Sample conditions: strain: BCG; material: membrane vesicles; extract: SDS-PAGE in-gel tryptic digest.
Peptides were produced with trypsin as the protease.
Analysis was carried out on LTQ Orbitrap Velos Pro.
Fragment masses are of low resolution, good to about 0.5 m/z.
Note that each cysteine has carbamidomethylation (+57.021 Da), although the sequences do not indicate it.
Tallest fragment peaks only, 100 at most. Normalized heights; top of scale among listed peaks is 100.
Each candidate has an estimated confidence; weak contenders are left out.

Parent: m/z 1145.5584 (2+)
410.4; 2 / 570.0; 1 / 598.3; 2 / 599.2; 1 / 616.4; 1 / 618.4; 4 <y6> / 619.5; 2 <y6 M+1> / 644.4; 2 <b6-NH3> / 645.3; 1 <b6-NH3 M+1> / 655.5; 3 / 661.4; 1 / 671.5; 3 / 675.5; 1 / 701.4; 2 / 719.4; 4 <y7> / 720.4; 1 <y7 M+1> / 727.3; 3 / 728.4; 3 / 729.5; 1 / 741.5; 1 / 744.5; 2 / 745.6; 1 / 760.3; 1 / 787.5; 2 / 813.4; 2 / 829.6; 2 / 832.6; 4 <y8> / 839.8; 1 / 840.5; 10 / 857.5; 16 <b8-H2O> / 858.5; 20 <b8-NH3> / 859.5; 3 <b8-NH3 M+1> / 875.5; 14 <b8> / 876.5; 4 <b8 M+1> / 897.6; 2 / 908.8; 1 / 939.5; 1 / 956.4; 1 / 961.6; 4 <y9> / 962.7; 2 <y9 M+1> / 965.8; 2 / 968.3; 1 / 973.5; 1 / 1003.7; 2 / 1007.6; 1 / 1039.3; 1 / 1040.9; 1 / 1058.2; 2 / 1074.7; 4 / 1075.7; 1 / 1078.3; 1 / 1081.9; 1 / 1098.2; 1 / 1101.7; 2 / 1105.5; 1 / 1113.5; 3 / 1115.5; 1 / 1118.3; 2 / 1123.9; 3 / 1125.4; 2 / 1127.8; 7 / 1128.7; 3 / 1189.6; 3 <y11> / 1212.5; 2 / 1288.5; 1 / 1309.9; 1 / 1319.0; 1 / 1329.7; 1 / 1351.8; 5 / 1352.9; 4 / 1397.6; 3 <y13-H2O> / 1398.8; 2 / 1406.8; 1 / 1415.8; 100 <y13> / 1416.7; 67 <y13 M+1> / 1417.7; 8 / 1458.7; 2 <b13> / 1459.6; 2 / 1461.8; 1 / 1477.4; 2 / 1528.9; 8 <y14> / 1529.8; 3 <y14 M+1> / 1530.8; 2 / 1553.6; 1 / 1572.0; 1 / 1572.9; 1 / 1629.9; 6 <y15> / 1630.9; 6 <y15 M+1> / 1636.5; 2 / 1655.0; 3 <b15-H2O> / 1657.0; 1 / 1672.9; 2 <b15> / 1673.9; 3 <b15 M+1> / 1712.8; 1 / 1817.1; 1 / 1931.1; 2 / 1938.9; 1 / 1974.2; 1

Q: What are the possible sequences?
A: {"AAAFNWTIPEDIELTGPM[+15.9949]AAR": "confident"}

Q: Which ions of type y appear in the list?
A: y6, y7, y8, y9, y11, y13, y14 and y15.

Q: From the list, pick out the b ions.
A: b8, b13 and b15.

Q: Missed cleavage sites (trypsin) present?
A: There are none.